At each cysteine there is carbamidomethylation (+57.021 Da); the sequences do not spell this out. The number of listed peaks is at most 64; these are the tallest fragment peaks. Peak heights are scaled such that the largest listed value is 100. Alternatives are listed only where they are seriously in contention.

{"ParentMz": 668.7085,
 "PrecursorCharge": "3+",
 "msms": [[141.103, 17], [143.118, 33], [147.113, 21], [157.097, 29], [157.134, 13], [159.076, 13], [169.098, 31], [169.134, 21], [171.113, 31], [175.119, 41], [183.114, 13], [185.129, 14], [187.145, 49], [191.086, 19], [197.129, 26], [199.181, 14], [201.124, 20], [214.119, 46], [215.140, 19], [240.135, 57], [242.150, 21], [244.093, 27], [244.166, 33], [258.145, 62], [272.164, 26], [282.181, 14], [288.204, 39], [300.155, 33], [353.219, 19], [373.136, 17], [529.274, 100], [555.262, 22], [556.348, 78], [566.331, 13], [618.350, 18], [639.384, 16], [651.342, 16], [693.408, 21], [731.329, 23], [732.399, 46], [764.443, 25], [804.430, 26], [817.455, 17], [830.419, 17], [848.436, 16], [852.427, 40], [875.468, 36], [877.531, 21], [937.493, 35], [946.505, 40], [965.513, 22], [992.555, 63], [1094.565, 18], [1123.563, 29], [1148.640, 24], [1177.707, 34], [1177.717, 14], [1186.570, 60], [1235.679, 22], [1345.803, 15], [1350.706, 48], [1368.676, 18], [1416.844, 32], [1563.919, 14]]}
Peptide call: GVTIGILDSGVDLAHPALQK
Posterior probability: 99%
Modifications: none | Chemical formula: C89H150N24O28 | Calculated mass: 2003.1051 Da | Mass error: -0.7 ppm | Share of listed intensity explained: 35% | Cleavages seen: 13 of 19 | From protein: Subtilisin DY (apr, A0ABY3Z6K9) | Residues: 210-229 | Measured neutral mass: 2003.104 Da
Matched peaks:
* 147.11 = y1
* 157.10 = b2
* 240.14 = b3-H2O
* 258.15 = b3
* 272.16 = int. TIG
* 282.18 = int. PAL
* 300.16 = int. DLA
* 353.22 = b4-H2O
* 556.35 = y5
* 618.35 = y12++
* 693.41 = y6
* 732.40 = y14++
* 764.44 = y7
* 817.46 = y16++
* 877.53 = y8
* 992.56 = y9
* 1148.64 = y11
* 1235.68 = y12
* 1350.71 = y13

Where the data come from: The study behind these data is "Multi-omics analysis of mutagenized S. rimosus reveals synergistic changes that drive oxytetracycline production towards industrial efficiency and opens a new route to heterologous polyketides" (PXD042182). The sample was taken from Streptomyces rimosus subsp. rimosus. Sample conditions: material: cells. The digesting enzyme was trypsin. The mass spectrometer used for acquisition was Q Exactive HF. Peaks come from MaxQuant's processed lists, in which most multiply charged fragments are given as 1+.